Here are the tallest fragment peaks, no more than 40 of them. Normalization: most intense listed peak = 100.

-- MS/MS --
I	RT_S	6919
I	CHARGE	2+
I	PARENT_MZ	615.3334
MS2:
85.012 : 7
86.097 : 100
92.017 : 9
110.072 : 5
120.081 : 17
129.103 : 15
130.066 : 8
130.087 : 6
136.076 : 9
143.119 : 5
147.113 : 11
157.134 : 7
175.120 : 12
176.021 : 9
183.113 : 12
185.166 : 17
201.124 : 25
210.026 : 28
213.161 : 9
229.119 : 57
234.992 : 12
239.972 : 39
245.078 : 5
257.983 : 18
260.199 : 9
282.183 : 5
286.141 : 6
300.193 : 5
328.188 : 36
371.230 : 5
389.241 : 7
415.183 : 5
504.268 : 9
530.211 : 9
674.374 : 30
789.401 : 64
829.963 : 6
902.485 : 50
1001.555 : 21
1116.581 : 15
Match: LDVLDGLDEIK
Confidence: good
Precursor mass error: -2.3 ppm
Backbone bonds with an ion: 9 of 10
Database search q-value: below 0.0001
Precursor neutral mass: 1228.652 Da
Stretches of unproven order: G6-L7
Marked peaks: 86.097 = imm. L/I; 129.103 = y1-H2O; 130.087 = y1-NH3; 147.113 = y1; 185.166 = internal-VL-CO; 201.124 = a2; 213.161 = internal-VL; 229.119 = b2; 245.078 = internal-DE; 260.199 = y2; 286.141 = internal-LDG; 300.193 = a3; 328.188 = b3; 371.230 = y3-H2O; 389.241 = y3; 415.183 = internal-GLDE; 504.268 = y4; 674.374 = y6; 789.401 = y7; 902.485 = y8; 1001.555 = y9; 1116.581 = y10

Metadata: Cleaved with trypsin. The instrument in this experiment was Q Exactive.